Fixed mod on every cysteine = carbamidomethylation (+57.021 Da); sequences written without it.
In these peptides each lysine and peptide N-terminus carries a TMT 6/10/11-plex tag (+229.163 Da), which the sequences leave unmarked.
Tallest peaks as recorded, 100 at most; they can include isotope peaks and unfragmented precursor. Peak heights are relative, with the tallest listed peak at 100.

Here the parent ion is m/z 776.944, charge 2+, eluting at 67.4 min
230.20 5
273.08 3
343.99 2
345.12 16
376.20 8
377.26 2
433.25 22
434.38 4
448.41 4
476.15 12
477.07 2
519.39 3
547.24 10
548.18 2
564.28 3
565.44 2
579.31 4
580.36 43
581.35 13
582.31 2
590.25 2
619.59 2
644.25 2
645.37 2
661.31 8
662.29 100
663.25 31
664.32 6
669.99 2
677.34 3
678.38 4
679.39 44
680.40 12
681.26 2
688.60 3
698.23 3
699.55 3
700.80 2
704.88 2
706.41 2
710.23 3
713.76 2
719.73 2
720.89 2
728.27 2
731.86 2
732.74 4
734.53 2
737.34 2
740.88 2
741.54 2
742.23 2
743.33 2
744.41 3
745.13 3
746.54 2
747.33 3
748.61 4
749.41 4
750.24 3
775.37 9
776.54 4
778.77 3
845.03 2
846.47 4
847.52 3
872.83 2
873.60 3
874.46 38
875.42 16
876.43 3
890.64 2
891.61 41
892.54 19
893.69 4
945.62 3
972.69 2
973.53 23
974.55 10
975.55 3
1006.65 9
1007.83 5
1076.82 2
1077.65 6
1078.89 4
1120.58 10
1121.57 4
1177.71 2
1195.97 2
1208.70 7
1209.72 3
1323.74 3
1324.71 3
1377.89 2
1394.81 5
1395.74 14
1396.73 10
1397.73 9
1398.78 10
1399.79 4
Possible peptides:
1) DMADLVVFGK 99%
Molecular formula: C65[13C]8H119N13[15N]2O19S
Calculated mass: 1551.8736 Da
Bond coverage: 8 of 9
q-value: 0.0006
Source protein: Polymer-forming cytoskeletal protein (PCAL00307_LOCUS8805, A0A7S3ZTD0)
Location: 170-179
Taxon: Pelagomonas calceolata
Measured neutral mass: 1551.873 Da
Residues the ladder does not order: L5-V6
Peak annotations: y1 = 376.20 | y2 = 433.25 | y3 = 580.36 | y4 = 679.39 | y6 = 891.61 | y7 = 1006.65 | y8 = 1077.65 | y9 = 1208.70 | b1 = 345.12 | b2 = 476.15 | b3 = 547.24 | b4 = 662.29 | b6 = 874.46 | b7 = 973.53 | b8 = 1120.58 | b9 = 1177.71 | y6-H2O = 873.60 | b4-H2O = 644.25 | a3 = 519.39 | a5 = 747.33 | a6 = 846.47 | y1 13C = 377.26 | y2 13C = 434.38 | b2 13C = 477.07 | b3 13C = 548.18 | y3 13C = 581.35 | b4 13C = 663.25 | y4 13C = 680.40 | b6 13C = 875.42 | y6 13C = 892.54 | b7 13C = 974.55 | y7 13C = 1007.83 | b8 13C = 1121.57 | y9 13C = 1209.72

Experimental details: Source species: Pelagomonas calceolata. Protein digestion was performed with trypsin. The peptide ions were fragmented by CID; the mass spectrometer was LTQ Orbitrap Velos. MS2 resolution: low (0.5 m/z tolerance).